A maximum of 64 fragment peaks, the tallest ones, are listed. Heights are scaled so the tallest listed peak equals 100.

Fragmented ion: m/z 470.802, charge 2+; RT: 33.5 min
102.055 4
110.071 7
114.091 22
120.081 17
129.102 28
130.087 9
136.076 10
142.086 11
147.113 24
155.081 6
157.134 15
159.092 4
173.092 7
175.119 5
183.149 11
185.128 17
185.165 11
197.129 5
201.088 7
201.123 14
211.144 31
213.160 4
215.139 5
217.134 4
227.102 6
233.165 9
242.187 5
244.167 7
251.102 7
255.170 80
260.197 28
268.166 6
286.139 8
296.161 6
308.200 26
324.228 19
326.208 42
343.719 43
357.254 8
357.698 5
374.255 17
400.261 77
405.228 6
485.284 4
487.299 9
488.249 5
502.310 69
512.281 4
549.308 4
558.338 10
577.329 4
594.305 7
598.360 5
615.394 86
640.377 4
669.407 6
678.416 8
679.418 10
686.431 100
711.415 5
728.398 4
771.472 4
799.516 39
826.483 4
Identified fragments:
y1: 147.11
y3: 374.26
y4: 502.31
y5: 615.39
y5^2+: 308.20
y6: 686.43
y6^2+: 343.72
y7: 799.52
y7^2+: 400.26
b1: 142.09
b2: 255.17
b3: 326.21
y1-H2O: 129.10
y1-NH3: 130.09
y4-NH3: 485.28
y6-NH3: 669.41
a1: 114.09
int(LA-CO): 157.13
int(LA): 185.13
Top hit: (+42.01)-VLALQARK (prob. 85%)
Modified residues: acetylation on the N-terminus
Explained intensity: 67%
Cleavages seen: 6 of 7
Measured neutral mass: 939.589 Da
Residues whose order the peaks leave open: A6-R7

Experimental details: For these measurements the instrument was Orbitrap Fusion ETD and fragmentation was done by HCD. The sample consists of synthetic peptides.